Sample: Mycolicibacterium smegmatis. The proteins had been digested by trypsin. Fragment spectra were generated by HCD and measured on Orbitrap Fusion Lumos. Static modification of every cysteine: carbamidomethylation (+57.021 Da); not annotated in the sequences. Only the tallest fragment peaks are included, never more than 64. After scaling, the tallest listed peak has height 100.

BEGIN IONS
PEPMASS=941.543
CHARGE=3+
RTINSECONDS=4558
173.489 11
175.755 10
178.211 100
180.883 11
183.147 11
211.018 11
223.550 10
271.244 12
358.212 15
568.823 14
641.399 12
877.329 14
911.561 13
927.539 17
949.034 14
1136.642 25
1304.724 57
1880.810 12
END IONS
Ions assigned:
| m/z | ion |
|---|---|
| 358.212 | int. PIF |
| 568.823 | y10^2 |
| 641.399 | b6 |
| 1136.642 | y10 |
| 1304.724 | y12 |
Candidate: VPIFIAVGEPIAPTLPAPELTALLHSR [tentative, 60%]; alternatively anything else [tentative, 40%]